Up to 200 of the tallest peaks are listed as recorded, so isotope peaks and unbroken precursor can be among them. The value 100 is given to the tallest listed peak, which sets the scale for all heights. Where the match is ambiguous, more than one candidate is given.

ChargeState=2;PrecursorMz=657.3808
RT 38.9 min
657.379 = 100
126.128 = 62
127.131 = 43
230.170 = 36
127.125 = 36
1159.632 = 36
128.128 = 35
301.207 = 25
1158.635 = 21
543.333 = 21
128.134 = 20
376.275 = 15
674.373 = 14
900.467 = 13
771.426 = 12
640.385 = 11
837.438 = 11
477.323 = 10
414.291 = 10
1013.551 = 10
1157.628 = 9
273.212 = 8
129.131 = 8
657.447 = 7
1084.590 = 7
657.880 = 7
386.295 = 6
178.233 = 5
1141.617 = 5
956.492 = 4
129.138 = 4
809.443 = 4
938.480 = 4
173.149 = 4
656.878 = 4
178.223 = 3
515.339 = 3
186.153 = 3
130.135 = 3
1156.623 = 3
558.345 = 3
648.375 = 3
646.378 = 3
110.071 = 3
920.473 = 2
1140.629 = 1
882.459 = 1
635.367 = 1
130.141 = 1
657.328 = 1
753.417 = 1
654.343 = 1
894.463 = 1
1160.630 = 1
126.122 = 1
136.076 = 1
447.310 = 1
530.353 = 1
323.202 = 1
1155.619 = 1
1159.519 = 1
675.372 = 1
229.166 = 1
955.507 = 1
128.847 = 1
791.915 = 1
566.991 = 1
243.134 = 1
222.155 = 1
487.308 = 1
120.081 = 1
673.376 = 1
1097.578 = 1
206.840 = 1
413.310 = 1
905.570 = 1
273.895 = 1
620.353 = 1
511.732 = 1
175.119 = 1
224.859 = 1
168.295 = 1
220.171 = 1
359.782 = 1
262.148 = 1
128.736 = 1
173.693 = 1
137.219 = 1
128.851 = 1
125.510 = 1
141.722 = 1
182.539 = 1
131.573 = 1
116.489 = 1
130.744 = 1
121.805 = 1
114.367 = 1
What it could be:
- [+229.1629]-AIEMYTK[+229.1629]: high, 99%
Modifications: a TMT 6/10/11-plex tag on the N-terminus and a TMT 6/10/11-plex tag on K7 | Matched intensity: 79% | Neutral mass: 1312.747 Da
Identified fragments:
mz,ion
376.275,y(1)
477.323,y(2)
640.385,y(3)
771.426,y(4)
900.467,y(5)
1013.551,y(6)
301.207,b(1)
414.291,b(2)
543.333,b(3)
674.373,b(4)
837.438,b(5)
938.480,b(6)
753.417,y(4)-18
882.459,y(5)-18
920.473,b(6)-18
273.212,a(1)
386.295,a(2)
515.339,a(3)
646.378,a(4)
809.443,a(5)
648.375,precursor-18^2+
657.379,precursor^2+
243.134,internal IE
136.076,Imm-Y
230.170,whole tag
126.122,reporter ion
126.128,reporter ion
127.125,reporter ion
127.131,reporter ion
128.128,reporter ion
128.134,reporter ion
129.131,reporter ion
129.138,reporter ion
130.135,reporter ion
130.141,reporter ion
657.880,precursor^2+ 13C
675.372,b(4) 13C

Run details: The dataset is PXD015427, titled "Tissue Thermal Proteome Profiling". The analysed material came from Rattus norvegicus. The proteins underwent trypsin digestion. Instrument = Q Exactive; fragmentation = HCD.